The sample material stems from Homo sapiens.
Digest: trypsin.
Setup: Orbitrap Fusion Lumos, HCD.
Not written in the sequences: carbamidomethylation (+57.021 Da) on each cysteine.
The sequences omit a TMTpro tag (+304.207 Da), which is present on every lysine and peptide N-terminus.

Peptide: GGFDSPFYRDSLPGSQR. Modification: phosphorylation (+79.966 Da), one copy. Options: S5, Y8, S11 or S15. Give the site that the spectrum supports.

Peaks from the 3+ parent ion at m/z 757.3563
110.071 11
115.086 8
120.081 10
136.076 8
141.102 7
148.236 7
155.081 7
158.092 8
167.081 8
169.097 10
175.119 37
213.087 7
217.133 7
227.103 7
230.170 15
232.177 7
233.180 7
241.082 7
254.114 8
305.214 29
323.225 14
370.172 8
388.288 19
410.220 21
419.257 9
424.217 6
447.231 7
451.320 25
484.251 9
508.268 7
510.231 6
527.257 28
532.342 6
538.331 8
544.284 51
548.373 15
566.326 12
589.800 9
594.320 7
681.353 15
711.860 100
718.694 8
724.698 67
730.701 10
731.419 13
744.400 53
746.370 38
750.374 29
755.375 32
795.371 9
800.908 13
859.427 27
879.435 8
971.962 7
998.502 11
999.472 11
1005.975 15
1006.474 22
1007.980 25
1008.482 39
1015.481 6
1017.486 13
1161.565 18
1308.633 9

The assignment to S5 agrees with y10++ at 589.800 and y12++ at 711.860, while the assignment to Y8 does not. y12++ at 711.860, y7 at 744.400 and y8 at 859.427 can be explained by S5 but not by S11. Putting the modification on S5 matches y5 at 544.284, y12++ at 711.860 and y7 at 744.400; putting it on S15 does not. The position is S5, as in GGFDS(ph)PFYRDSLPGSQR.

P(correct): 0.99
Peaks accounted for: 120.08 [imm F], 136.08 [imm Y], 155.08 [PG internal], 158.09 [y1-NH3], 175.12 [y1], 305.21 [cleaved tag], 370.17 [PGSQ internal], 419.26 [b2], 447.23 [y4], 508.27 [y9++], 527.26 [y5-NH3], 538.33 [a3], 544.28 [y5], 566.33 [b3], 589.80 [y10++], 681.35 [b4], 711.86 [y12++], 724.70 [prec-H3PO4+++], 744.40 [y7], 746.37 [y13-H3PO4++], 750.37 [b5-H3PO4], 859.43 [y8], 998.50 [y9-NH3], 1161.57 [y10-NH3], 1308.63 [y11-NH3]